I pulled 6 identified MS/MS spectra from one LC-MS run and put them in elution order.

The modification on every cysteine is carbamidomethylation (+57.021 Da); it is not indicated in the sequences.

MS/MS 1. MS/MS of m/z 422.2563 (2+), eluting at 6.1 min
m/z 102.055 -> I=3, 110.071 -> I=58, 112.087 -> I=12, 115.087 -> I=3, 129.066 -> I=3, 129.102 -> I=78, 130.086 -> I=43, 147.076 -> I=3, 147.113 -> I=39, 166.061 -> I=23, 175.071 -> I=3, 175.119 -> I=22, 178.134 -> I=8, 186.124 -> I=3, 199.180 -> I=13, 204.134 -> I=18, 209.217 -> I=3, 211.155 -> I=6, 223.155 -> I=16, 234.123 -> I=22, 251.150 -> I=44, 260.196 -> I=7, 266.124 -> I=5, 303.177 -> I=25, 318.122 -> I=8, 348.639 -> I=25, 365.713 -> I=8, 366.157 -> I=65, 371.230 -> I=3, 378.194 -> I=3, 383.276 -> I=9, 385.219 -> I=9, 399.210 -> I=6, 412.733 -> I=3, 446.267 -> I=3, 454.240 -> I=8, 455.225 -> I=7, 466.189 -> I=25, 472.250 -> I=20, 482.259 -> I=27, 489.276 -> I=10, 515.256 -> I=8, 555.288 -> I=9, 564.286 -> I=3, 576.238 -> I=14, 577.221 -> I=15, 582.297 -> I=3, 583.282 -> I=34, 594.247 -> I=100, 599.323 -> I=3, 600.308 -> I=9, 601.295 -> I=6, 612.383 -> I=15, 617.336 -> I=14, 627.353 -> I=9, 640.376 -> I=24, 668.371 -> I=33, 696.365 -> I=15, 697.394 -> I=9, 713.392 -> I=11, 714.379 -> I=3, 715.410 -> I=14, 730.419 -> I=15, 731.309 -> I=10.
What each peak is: 147.11 -> y1 +K, 204.13 -> y2 +G, 617.34 -> y5 +RQE, 730.42 -> y6 +L, 365.71 -> y6²⁺, 383.28 -> b3 +LLR, 640.38 -> b5 +QE, 697.39 -> b6 +G, 129.10 -> y1-H2O, 130.09 -> y1-NH3, 186.12 -> y2-H2O, 599.32 -> y5-H2O, 600.31 -> y5-NH3, 713.39 -> y6-NH3, 199.18 -> a2, 612.38 -> a5, 102.06 -> immonium E, 112.09 -> immonium R-NH3
Ranking: {"LLRQEGK": "fairly confident, 95%"}
Mods: none | Cleavages seen: 5 of 6 | Neutral mass: 842.498 Da | Order taken from the database: Q4-E5

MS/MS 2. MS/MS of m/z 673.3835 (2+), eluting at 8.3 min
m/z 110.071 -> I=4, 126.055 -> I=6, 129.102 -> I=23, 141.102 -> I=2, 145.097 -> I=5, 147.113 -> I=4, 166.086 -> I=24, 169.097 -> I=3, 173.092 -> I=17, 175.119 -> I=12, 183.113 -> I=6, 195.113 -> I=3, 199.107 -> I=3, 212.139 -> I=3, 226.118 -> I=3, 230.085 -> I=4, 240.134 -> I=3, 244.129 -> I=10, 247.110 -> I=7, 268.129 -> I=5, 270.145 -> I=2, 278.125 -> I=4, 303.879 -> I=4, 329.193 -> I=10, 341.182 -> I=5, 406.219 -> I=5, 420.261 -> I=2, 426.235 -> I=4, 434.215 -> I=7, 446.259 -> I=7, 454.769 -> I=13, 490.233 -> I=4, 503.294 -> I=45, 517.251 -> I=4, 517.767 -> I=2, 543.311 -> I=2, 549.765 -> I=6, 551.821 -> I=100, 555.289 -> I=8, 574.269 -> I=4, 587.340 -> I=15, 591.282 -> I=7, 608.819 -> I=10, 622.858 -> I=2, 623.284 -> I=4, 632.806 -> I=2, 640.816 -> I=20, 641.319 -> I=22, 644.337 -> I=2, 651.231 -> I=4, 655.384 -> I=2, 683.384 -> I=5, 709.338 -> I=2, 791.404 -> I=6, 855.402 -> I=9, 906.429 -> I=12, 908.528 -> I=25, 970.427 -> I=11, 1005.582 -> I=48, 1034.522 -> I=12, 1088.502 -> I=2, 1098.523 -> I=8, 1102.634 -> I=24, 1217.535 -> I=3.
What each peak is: 175.12 -> y1 +R, 329.19 -> y3 +GP, 555.29 -> y5 +PE, 683.38 -> y6 +K, 908.53 -> y8 +PK, 454.77 -> y8²⁺, 1005.58 -> y9 +P, 503.29 -> y9²⁺, 1102.63 -> y10 +P, 551.82 -> y10²⁺, 587.34 -> y11²⁺ +A, 622.86 -> y12²⁺ +A, 173.09 -> b2 +TA, 244.13 -> b3 +A, 341.18 -> b4 +P, 446.26 -> y8-NH3²⁺, 543.31 -> y10-NH3²⁺, 226.12 -> b3-H2O, 145.10 -> a2, 141.10 -> internal AP-CO, 169.10 -> internal AP, 195.11 -> internal PP, 240.13 -> internal AAP, 420.26 -> internal PPPK
Ranking: {"TAAPPPKKPEGPR": "confident, 99%"}
Mods: none | Cleavages seen: 9 of 12 | Neutral mass: 1344.752 Da | Order taken from the database: P6-K7, P9-E10, G11-P12

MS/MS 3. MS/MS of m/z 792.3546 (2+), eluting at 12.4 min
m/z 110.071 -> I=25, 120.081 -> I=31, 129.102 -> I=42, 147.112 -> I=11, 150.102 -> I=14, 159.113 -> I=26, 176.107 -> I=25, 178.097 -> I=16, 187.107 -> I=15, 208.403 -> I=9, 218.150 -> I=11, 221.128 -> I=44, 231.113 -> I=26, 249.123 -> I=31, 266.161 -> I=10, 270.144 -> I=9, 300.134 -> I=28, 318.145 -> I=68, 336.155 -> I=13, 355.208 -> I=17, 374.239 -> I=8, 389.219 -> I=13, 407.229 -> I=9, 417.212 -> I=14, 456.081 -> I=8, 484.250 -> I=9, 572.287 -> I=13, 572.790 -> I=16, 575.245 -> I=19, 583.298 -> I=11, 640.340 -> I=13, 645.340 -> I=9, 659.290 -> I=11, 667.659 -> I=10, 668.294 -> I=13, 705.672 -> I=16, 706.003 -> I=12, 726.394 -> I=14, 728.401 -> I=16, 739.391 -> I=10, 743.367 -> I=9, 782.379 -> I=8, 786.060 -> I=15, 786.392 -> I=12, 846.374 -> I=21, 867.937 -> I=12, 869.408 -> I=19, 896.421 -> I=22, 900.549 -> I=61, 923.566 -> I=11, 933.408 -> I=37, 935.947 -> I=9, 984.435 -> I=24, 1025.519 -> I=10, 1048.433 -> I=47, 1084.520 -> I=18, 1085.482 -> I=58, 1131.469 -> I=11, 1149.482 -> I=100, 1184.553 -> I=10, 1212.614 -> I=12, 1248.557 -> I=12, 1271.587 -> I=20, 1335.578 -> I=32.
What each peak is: 147.11 -> y1 +K, 218.15 -> y2 +A, 355.21 -> y3 +H, 484.25 -> y4 +E, 846.37 -> y7 +SQM[Oxidation], 933.41 -> y8 +S, 1048.43 -> y9 +D, 1149.48 -> y10 +T, 575.25 -> y10²⁺, 1248.56 -> y11 +V, 1335.58 -> y12 +S, 668.29 -> y12²⁺, 249.12 -> b2 +FT, 336.16 -> b3 +S, 129.10 -> y1-H2O, 782.38 -> y7-CH4SO, 869.41 -> y8-CH4SO, 984.44 -> y9-CH4SO, 1085.48 -> y10-CH4SO, 1131.47 -> y10-H2O, 1184.55 -> y11-CH4SO, 1271.59 -> y12-CH4SO, 659.29 -> y12-H2O²⁺, 231.11 -> b2-H2O, 318.15 -> b3-H2O, 417.21 -> b4-H2O, 221.13 -> a2, 159.11 -> internal SV-CO, 187.11 -> internal SV, 110.07 -> immonium H, 120.08 -> immonium F
Ranking: {"FTSVTDSSQM[Oxidation]EHAK": "confident, 99%"}
Mods: oxidation on M10 | Cleavages seen: 10 of 13 | Neutral mass: 1582.695 Da | Order taken from the database: F1-T2, S8-M10

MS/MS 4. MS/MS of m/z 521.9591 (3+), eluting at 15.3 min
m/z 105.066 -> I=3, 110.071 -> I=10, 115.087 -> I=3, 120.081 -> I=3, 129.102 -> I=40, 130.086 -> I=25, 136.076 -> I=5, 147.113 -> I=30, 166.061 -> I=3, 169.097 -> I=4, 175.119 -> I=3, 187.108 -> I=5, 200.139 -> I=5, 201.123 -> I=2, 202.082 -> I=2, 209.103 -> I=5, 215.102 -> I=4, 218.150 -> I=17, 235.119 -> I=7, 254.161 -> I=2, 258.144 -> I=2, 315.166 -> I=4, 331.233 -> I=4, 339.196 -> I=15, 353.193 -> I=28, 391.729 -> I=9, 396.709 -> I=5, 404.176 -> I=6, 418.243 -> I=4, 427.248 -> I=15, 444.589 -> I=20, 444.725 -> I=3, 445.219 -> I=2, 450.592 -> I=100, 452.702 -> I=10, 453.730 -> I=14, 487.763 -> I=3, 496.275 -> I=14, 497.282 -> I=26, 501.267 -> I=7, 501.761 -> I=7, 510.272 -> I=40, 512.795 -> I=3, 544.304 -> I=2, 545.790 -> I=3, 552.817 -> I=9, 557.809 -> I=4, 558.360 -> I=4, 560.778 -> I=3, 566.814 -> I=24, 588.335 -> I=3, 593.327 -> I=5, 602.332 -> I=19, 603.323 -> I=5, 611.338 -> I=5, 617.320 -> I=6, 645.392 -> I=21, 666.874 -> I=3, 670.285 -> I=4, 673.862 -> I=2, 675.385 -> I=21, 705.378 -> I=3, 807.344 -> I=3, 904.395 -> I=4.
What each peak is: 147.11 -> y1 +K, 218.15 -> y2 +A, 331.23 -> y3 +L, 558.36 -> y5 +NL, 645.39 -> y6 +S, 391.73 -> y7²⁺ +H, 427.25 -> y8²⁺ +A, 675.39 -> y12²⁺, 450.59 -> y12³⁺, 215.10 -> b2 +VD, 560.78 -> b10²⁺, 617.32 -> b11²⁺ +L, 673.86 -> b12²⁺ +L, 129.10 -> y1-H2O, 130.09 -> y1-NH3, 200.14 -> y2-H2O, 201.12 -> y2-NH3, 418.24 -> y8-H2O²⁺, 666.87 -> y12-NH3²⁺, 187.11 -> a2, 315.17 -> internal KDA, 497.28 -> internal DPRK, 705.38 -> internal PRKDAH, 110.07 -> immonium H
Ranking: {"VDPRKDAHSNLLAK": "confident, 99%"}
Mods: none | Cleavages seen: 9 of 13 | Neutral mass: 1562.855 Da | Order taken from the database: V1-D2, P3-D6

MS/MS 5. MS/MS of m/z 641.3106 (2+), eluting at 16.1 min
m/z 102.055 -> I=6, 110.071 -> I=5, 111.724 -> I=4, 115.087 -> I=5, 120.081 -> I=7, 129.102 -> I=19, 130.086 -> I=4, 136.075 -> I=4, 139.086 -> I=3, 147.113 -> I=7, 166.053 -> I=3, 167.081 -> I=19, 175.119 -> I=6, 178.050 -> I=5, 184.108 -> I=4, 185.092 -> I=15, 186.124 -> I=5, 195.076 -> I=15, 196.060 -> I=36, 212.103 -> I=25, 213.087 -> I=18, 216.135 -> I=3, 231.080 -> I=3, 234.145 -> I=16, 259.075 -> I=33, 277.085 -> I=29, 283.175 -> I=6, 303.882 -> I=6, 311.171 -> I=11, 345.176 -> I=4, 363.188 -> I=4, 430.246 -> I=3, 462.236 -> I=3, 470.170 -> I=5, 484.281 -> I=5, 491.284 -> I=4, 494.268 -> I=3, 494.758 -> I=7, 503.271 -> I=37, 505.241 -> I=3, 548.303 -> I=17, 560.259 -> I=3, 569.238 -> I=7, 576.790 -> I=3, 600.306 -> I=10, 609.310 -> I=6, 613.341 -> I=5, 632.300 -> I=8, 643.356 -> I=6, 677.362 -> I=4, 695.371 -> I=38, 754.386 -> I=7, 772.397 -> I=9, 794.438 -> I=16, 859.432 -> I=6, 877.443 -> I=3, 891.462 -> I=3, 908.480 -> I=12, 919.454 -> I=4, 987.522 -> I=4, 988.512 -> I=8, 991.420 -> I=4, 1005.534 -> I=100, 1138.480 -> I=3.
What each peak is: 147.11 -> y1 +K, 234.15 -> y2 +S, 363.19 -> y3 +E, 491.28 -> y4 +K, 548.30 -> y5 +G, 695.37 -> y6 +F, 794.44 -> y7 +V, 908.48 -> y8 +N, 1005.53 -> y9 +P, 503.27 -> y9²⁺, 576.79 -> y10²⁺ +M[Oxidation], 277.09 -> b2 +EM[Oxidation], 129.10 -> y1-H2O, 130.09 -> y1-NH3, 216.14 -> y2-H2O, 345.18 -> y3-H2O, 677.36 -> y6-H2O, 891.46 -> y8-NH3, 987.52 -> y9-H2O, 988.51 -> y9-NH3, 494.27 -> y9-H2O²⁺, 494.76 -> y9-NH3²⁺, 213.09 -> b2-CH4SO, 259.08 -> b2-H2O, 470.17 -> b4-H2O, 569.24 -> b5-H2O, 102.06 -> a1, 609.31 -> parent-CH4SO²⁺, 632.30 -> parent-H2O²⁺, 184.11 -> internal PN-CO, 186.12 -> internal GK, 212.10 -> internal PN, 311.17 -> internal PNV, 462.24 -> internal FGKE, 643.36 -> internal PNVFGK, 120.08 -> immonium F
Ranking: {"EM[Oxidation]PNVFGKESK": "confident, 99%"}
Mods: oxidation on M2 | Cleavages seen: 10 of 10 | Neutral mass: 1280.607 Da | Order taken from the database: none

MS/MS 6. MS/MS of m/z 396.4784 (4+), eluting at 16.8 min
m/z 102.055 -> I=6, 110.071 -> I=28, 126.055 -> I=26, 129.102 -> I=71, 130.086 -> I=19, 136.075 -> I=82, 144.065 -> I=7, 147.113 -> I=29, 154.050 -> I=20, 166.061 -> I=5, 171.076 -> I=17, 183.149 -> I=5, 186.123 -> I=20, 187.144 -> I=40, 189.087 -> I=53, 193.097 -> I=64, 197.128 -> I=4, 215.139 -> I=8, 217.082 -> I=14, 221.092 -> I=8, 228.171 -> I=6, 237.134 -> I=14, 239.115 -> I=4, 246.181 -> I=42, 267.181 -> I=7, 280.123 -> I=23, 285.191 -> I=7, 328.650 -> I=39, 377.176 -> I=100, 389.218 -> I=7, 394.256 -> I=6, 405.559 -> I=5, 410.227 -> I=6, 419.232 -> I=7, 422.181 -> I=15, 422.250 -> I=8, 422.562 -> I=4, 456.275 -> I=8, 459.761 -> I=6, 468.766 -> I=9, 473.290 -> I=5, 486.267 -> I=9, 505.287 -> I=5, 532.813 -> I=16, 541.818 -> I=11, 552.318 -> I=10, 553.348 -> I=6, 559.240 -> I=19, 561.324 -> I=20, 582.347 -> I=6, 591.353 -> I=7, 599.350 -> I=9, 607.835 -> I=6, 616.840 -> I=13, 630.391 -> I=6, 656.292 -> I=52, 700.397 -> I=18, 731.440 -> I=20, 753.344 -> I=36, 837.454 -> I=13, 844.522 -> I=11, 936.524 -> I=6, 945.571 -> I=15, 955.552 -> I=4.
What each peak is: 147.11 -> y1 +K, 246.18 -> y2 +V, 630.39 -> y5 +LRD, 731.44 -> y6 +T, 844.52 -> y7 +L, 945.57 -> y8 +T, 473.29 -> y8²⁺, 541.82 -> y9²⁺ +H, 591.35 -> y10²⁺ +V, 456.28 -> y12³⁺ +GK, 217.08 -> b2 +SE, 129.10 -> y1-H2O, 130.09 -> y1-NH3, 228.17 -> y2-H2O, 532.81 -> y9-H2O²⁺, 582.35 -> y10-H2O²⁺, 189.09 -> a2, 285.19 -> internal GKV, 422.25 -> internal GKVH, 486.27 -> internal TLRD, 102.06 -> immonium E, 110.07 -> immonium H
Ranking: {"SEGKVHTLTLRDVK": "confident, 99%"}
Mods: none | Cleavages seen: 9 of 13 | Neutral mass: 1581.884 Da | Order taken from the database: S1-E2, G3-K4, L10-D12
Likely interfering peptide: GYTLPPHCSR [z=3] - 221.09 -> b2, 422.18 -> y3, 559.24 -> y4, 656.29 -> y5, 753.34 -> y6

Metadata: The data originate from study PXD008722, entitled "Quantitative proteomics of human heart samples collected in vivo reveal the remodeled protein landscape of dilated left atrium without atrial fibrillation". Sample organism: Homo sapiens. Conditions of this sample: material: right atrium biopsy; clinical group: mitral valve regurgitation; fraction: 11. Digestion: trypsin. For these measurements the instrument was Q Exactive and fragmentation was done by HCD.